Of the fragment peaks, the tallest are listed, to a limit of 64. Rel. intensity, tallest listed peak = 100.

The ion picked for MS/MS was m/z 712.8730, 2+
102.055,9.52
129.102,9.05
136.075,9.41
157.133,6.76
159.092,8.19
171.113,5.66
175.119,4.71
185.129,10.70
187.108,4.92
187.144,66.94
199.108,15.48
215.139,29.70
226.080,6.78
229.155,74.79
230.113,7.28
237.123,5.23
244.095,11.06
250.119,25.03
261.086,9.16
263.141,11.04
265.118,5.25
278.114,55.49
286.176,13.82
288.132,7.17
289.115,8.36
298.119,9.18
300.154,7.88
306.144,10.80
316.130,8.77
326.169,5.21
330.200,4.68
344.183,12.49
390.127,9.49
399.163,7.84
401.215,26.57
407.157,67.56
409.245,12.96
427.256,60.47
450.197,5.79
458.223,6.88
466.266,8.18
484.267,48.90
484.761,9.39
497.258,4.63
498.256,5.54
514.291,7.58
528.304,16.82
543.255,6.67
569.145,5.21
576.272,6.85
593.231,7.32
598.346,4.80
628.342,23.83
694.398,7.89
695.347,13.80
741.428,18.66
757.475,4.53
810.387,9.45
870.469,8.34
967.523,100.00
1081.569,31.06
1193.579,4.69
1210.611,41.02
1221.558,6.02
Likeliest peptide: TIENPEINLPER (99%)
Mods: none
Explained intensity: 42%
Bond coverage: 8 of 11
Specificity: one end was not made by the enzyme
Stretches of unproven order: T1-I2, N8-L9, P10-E11
Annotated peaks:
mz,ion
102.055,imm. E
175.119,y1+
187.144,a2+
215.139,b2+
226.080,internal-EN-H2O
244.095,internal-EN
326.169,b3-H2O+
344.183,b3+
401.215,y3+
458.223,b4+
484.267,y8++
628.342,y5+
741.428,y6+
870.469,y7+
967.523,y8+
1081.569,y9+
1193.579,y10-NH3+
1210.611,y10+

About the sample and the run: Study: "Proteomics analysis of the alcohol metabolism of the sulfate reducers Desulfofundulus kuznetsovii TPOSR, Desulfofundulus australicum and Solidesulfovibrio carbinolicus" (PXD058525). Label-free proteomics of sulfate-reducing bacteria grown on different alcohols as electron donors, with lactate as a non-alcohol control, to identify the alcohol dehydrogenases and aldehyde oxidoreductases used. Desulfofundulus kuznetsovii TPOSR was grown on methanol, ethanol, propanediols, butanol, pentanol and heptanol, with and without cobalt and vitamin B12. Desulfofundulus australicum and Solidesulfovibrio carbinolicus were grown on methanol, ethanol and lactate, in biological triplicates. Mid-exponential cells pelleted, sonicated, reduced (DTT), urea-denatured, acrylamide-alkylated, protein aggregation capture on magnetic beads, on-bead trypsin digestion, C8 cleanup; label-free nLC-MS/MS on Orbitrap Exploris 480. Protease for the digest: trypsin. Mass spectrometer: Orbitrap Exploris 480. Fragmentation method: HCD.